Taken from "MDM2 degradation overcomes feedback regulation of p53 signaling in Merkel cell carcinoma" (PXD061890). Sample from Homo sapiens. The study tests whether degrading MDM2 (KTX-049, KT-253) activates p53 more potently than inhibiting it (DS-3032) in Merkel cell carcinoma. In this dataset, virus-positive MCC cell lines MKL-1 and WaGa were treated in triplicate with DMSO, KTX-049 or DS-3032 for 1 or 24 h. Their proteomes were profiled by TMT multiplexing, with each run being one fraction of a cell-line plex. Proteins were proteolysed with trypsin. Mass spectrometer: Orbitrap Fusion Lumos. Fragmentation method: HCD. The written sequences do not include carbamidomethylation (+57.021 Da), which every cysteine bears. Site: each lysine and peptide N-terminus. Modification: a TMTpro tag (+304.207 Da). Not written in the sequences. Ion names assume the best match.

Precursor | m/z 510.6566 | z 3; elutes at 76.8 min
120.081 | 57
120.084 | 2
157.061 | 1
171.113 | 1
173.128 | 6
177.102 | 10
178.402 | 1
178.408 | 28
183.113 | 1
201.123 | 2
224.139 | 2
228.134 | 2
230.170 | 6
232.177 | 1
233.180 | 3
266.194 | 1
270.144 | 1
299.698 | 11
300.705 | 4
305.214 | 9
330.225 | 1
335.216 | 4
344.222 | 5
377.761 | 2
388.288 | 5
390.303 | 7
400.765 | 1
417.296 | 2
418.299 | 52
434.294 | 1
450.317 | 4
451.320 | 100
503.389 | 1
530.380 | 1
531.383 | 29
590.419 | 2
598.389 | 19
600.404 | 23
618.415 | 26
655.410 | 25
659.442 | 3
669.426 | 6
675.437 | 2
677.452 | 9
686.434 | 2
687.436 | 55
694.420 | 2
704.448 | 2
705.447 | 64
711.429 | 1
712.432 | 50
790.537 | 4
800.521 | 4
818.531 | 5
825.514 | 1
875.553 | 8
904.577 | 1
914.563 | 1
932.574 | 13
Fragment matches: 120.081 = Imm-F | 171.113 = int. LG | 173.128 = int. LS-CO | 183.113 = int. LS-H2O | 201.123 = int. LS | 228.134 = int. LGG | 299.698 = y(2)++ | 305.214 = cleaved tag | 390.303 = a(1)+ | 418.299 = b(1)+ | 434.294 = y(1)-NH3+ | 451.320 = y(1)+ | 503.389 = a(2)+ | 531.383 = b(2)+ | 590.419 = a(3)+ | 598.389 = y(2)+ | 600.404 = b(3)-H2O+ | 618.415 = b(3)+ | 655.410 = y(3)+ | 677.452 = a(4)+ | 687.436 = b(4)-H2O+ | 694.420 = y(4)-H2O+ | 705.447 = b(4)+ | 712.432 = y(4)+ | 790.537 = a(5)+ | 800.521 = b(5)-H2O+ | 818.531 = b(5)+ | 825.514 = y(5)+ | 875.553 = b(6)+ | 904.577 = a(7)+ | 914.563 = b(7)-H2O+ | 932.574 = b(7)+
Best match: LLSSLGGFK [confident]
Elemental formula: C59[13C]14H122N12[15N]4O18
Monoisotopic mass: 1528.9474 Da
Precursor error: +0.4 ppm
Matched intensity: 85%
Backbone bonds with an ion: 8 of 8
Protein: Stalled ribosome sensor GCN1 (GCN1, Q92616)
Residues: 591-599
Precursor neutral mass: 1528.948 Da
Residues the ladder does not order: none